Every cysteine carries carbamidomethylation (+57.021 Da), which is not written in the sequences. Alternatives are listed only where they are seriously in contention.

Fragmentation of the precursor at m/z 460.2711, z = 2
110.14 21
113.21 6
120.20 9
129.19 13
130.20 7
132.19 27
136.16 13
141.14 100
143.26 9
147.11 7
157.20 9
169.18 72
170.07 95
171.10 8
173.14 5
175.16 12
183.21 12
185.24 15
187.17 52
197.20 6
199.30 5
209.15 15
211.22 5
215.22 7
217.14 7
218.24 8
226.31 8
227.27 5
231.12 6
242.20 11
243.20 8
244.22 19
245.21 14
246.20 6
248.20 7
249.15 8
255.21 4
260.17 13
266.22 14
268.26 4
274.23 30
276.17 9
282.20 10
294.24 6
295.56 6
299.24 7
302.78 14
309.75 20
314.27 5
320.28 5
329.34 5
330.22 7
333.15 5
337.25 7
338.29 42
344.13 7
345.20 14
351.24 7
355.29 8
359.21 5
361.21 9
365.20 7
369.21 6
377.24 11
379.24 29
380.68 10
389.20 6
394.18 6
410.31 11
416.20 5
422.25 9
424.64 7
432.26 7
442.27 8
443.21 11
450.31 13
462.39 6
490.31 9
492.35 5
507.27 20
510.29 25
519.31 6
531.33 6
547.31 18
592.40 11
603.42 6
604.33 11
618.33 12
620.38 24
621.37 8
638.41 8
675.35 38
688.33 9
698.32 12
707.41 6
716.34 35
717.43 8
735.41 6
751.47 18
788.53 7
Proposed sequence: (+26)-AALQHAGLL, 0.85 or something else, 0.15
Error: -1.1 ppm | Intensity explained: 33% | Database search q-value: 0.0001 | Order not shown by the fragments: A1-A2
Marked peaks:
a2: 141.14
b2: 169.18
b7(2+): 338.29
b7: 675.35
y1: 132.19
y5: 510.29
immonium H: 110.14
y7: 751.47
b5: 547.31
y2: 245.21
b6: 618.33
b4: 410.31
b3: 282.20
y6: 638.41
y4-H2O: 355.29
b8: 788.53
a5: 519.31
y5-H2O: 492.35

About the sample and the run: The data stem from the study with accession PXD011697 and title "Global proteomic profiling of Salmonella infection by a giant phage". The sample: organism: Salmonella enterica serovar Typhimurium; material: cells; medium: M9CA medium with glucose. For digestion, trypsin was used. Acquired on Orbitrap Fusion Lumos. Fragments were measured at unit resolution, so match them within 0.5 m/z.